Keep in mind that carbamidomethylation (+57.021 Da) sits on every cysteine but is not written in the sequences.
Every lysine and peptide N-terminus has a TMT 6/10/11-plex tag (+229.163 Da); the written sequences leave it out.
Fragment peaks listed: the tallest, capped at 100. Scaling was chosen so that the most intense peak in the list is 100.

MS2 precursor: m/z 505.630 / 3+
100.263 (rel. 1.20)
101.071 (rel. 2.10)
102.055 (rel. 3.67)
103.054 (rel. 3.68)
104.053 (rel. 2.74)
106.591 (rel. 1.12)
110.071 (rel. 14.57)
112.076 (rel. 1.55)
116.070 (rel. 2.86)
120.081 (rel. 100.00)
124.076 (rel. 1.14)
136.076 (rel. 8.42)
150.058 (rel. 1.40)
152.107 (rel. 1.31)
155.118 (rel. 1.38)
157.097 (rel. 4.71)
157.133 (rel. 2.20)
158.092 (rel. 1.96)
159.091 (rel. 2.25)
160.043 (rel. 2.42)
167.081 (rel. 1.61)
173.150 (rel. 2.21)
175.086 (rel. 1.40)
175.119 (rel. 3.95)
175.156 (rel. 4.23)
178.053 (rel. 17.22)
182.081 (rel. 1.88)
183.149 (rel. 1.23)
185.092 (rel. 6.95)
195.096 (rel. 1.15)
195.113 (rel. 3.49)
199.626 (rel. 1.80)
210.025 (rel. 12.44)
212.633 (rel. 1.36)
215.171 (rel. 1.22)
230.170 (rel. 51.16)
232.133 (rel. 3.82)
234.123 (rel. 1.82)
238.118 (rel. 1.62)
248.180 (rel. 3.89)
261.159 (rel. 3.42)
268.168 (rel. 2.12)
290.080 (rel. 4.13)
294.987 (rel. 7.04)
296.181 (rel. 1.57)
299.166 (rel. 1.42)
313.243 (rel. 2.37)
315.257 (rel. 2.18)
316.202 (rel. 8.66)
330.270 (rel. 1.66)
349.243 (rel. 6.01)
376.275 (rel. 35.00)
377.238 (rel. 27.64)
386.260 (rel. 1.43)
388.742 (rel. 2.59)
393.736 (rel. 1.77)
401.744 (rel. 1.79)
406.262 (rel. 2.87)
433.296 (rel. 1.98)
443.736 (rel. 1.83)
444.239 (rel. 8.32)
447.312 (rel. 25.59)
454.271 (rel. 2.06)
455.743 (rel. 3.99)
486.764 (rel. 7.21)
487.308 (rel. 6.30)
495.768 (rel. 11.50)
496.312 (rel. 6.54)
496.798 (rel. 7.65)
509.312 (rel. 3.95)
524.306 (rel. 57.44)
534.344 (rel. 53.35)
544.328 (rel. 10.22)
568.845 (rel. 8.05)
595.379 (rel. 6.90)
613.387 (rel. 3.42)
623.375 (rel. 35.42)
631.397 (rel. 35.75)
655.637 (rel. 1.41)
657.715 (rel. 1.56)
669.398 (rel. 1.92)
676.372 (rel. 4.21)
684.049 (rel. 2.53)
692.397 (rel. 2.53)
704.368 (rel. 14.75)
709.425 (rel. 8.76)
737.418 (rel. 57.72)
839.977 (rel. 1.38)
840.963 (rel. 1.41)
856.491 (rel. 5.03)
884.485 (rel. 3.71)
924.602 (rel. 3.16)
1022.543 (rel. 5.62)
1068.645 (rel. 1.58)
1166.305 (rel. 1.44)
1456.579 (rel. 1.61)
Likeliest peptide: FFVNFPSAK (0.99)
Formula: C69[13C]8H113N13[15N]2O16; Calculated monoisotopic mass: 1513.8699 Da; Intensity explained: 66%; Protein match: Cytoglobin (CYGB, Q8WWM9); Protein positions: 49-57; Measured neutral mass: 1513.868 Da; Stretches of unproven order: none
Peak assignments: 120.081 (immonium F) | 157.097 (internal-PS-CO) | 167.081 (internal-PS-H2O) | 185.092 (internal-PS) | 230.170 (whole tag) | 316.202 (y4++) | 349.243 (a1) | 376.275 (y1) | 377.238 (b1) | 447.312 (y2) | 496.312 (a2) | 524.306 (b2) | 534.344 (y3) | 595.379 (a3) | 613.387 (y4-H2O) | 623.375 (b3) | 631.397 (y4) | 709.425 (a4) | 737.418 (b4) | 856.491 (a5) | 884.485 (b5)

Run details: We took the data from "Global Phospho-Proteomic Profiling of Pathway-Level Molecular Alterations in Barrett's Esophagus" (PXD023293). Taxonomy: Homo sapiens. Sample conditions: material: esophageal biopsy; multiplexed: Barrett's esophagus, paired adjacent normal and non-Barrett's control biopsies. Proteins were digested with trypsin. MS/MS acquired on Q Exactive HF-X. Fragment peaks have been charge-reduced to 1+ wherever their charge could be determined.